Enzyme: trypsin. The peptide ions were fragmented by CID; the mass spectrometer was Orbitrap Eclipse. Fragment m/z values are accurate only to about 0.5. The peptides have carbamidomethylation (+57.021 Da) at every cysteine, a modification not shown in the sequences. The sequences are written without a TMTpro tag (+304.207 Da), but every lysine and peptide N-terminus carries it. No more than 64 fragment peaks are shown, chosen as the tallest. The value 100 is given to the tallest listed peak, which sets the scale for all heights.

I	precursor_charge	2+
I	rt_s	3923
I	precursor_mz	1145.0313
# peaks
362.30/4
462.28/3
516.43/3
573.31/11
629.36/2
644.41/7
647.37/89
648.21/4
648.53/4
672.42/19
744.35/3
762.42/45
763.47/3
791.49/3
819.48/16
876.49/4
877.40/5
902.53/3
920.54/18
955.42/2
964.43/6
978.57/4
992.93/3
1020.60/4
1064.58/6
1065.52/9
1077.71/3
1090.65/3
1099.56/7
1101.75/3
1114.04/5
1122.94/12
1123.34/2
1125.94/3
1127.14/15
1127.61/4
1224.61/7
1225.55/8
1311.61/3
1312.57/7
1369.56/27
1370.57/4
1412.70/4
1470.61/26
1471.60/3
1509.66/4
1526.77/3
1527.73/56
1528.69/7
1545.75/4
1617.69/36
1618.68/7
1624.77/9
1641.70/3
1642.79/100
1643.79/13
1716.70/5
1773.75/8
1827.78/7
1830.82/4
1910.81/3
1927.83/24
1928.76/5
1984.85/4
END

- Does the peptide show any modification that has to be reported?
  No.

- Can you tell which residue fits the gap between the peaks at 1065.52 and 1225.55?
  Gap 160.03: cysteine (C) with carbamidomethylation, residue mass 160.03.

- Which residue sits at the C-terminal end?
  Arginine, symbol R.

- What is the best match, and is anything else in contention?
  GPGGVFTGSCSTDDGQTWR
Reliability: high
Alternative assignments: none close

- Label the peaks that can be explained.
  362.30 is b1, 462.28 is y3, 516.43 is b3, 573.31 is b4, 629.36 is y5-H2O, 644.41 is a5, 647.37 is y5, 648.21 is y5 iso1, 672.42 is b5, 744.35 is y6-H2O, 762.42 is y6, 763.47 is y6 iso1, 791.49 is a6, 819.48 is b6, 877.40 is y7, 902.53 is b7-H2O, 920.54 is b7, 955.42 is y18-H2O++, 964.43 is y18++, 978.57 is y8, 1064.58 is b9, 1065.52 is y9, 1224.61 is b10, 1225.55 is y10, 1311.61 is b11, 1312.57 is y11, 1369.56 is y12, 1370.57 is y12 iso1, 1412.70 is b12, 1470.61 is y13, 1471.60 is y13 iso1, 1509.66 is b13-H2O, 1527.73 is b13, 1528.69 is b13 iso1, 1617.69 is y14, 1618.68 is y14 iso1, 1624.77 is b14-H2O, 1642.79 is b14, 1643.79 is b14 iso1, 1716.70 is y15, 1773.75 is y16, 1827.78 is b16, 1830.82 is y17, 1927.83 is y18

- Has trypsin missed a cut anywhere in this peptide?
  It has none.